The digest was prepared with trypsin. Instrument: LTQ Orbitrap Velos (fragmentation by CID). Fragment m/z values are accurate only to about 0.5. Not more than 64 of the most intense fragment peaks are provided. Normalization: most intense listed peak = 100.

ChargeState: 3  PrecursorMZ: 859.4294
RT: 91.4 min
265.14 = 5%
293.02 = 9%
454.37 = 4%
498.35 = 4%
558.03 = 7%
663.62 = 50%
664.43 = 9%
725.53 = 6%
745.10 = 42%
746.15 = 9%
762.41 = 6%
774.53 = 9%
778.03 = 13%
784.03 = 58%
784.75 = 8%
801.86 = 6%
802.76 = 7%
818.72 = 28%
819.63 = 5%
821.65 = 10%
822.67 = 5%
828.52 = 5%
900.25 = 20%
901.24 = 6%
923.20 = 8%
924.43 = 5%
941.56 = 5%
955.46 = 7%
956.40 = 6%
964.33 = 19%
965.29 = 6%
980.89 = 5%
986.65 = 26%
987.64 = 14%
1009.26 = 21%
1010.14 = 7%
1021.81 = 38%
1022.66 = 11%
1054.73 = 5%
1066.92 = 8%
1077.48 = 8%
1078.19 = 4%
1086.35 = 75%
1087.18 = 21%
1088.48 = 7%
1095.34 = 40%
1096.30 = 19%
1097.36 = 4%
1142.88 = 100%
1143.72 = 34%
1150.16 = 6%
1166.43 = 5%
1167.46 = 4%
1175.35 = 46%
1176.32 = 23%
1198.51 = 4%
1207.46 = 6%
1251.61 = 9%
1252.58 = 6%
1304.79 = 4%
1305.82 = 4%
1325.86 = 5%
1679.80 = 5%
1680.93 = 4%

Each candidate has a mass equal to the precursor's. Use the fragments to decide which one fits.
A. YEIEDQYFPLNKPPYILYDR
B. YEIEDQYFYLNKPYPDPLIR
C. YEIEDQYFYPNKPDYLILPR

C, that is, YEIEDQYFYPNKPDYLILPR. Matched b and y ion counts: 14 for A, 16 for B and 20 for C.

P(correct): 0.99
Fragment assignments:
498.35  y_4
774.53  y_6
986.65  y_8
558.03  y_9²⁺
1325.86  y_11
663.62  y_11²⁺
745.10  y_12²⁺
818.72  y_13²⁺
900.25  y_14²⁺
964.33  y_15²⁺
1021.81  y_16²⁺
1086.35  y_17²⁺
1142.88  y_18²⁺
1207.46  y_19²⁺
293.02  b_2
941.56  b_7
1088.48  b_8
1251.61  b_9
265.14  a_2
987.64  y_8 M+1
1252.58  b_9 M+1